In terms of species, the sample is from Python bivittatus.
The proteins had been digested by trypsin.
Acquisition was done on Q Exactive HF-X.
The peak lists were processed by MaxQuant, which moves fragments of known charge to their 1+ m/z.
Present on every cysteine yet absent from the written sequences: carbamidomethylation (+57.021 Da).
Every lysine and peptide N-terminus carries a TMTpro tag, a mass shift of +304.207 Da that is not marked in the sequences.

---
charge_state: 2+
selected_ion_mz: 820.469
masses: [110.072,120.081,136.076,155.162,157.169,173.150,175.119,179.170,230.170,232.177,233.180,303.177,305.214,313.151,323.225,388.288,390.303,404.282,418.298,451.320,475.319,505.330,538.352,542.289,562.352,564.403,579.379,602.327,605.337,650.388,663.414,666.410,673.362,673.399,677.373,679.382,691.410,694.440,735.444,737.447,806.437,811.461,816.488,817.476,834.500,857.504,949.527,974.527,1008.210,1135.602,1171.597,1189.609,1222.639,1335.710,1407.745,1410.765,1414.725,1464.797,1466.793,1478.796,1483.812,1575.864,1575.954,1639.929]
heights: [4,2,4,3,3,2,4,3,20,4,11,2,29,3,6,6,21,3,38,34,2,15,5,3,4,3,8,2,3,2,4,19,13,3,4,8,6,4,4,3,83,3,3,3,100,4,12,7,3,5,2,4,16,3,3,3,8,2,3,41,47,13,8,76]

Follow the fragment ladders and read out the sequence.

Precursor m/z 820.469 at 2+ works out to 1638.923 Da neutral mass.

For the y series, read from the C-terminus and start from water plus a proton (19.018):
y1 451.320: +432.302 = K(+304.21)
y2 579.379: +128.059 = Q
y3 666.410: +87.031 = S
y4 737.447: +71.037 = A
y5 834.500: +97.053 = P
y6 949.527: +115.027 = D
y7 1135.602: +186.075 = W
y8 1222.639: +87.037 = S
From the final y ion to the full peptide (MH+): 417.29 = L/I with the terminal +304.21

Series: b; read from: N-terminus; start: a proton (1.007):
b1 418.298: +417.291 = L/I with the terminal +304.21
b2 505.330: +87.032 = S
b3 691.410: +186.080 = W
b4 806.437: +115.027 = D
b6 974.527: +168.090 = a gap (could be A + P, in either order)
b8 1189.609: +215.082 = a gap (could be N + T, or Q + S, in either order)
MH+ less water exceeds the last b ion by 432.31, corresponding to K(+304.21)

Sequence matched: ISWDPASQK (theoretical mass 1638.923 Da). Note that the steps do not separate L from I.

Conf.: secure, 99%
Fragment matches: 451.320 = y1 +K; 579.379 = y2 +Q; 666.410 = y3 +S; 737.447 = y4 +A; 834.500 = y5 +P; 949.527 = y6 +D; 1135.602 = y7 +W; 1222.639 = y8 +S; 418.298 = b1 +I; 505.330 = b2 +S; 691.410 = b3 +W; 806.437 = b4 +D; 974.527 = b6 +PA; 1189.609 = b8 +SQ; 562.352 = y2-17; 816.488 = y5-18; 817.476 = y5-17; 673.399 = b3-18; 1171.597 = b8-18; 390.303 = a1; 663.414 = a3; 811.461 = parent-18^2; 1639.929 = parent; 305.214 = tag ion